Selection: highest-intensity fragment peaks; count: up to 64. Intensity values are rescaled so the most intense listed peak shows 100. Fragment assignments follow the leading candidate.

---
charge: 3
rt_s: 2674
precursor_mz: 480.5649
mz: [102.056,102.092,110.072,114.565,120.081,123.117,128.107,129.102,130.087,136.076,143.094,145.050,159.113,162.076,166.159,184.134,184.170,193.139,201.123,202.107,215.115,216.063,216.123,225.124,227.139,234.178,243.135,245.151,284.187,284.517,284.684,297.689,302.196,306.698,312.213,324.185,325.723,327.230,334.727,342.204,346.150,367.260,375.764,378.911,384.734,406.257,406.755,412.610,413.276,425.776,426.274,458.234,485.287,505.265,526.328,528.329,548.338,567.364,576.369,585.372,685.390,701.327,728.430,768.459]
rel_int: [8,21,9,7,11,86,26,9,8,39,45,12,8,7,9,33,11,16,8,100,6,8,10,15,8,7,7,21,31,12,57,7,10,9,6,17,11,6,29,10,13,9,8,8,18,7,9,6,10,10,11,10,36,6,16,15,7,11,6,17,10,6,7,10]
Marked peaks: 136.08 (imm Y), 128.11 (a1+), 225.12 (b2-H2O+), 342.20 (b3+), 458.23 (y4+), 129.10 (y1-H2O+), 110.07 (imm H), 130.09 (y1-NH3+), 102.06 (imm E), 243.14 (b2+), 505.27 (b4+)
Possible identities:
#1 [Acetyl]-ISVYYNEASSHK, probability 30%

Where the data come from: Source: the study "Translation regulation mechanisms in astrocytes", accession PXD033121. Source organism: Mus musculus. The sample was digested using trypsin. Mass spectrometer: Q Exactive HF. Fragmentation method: HCD.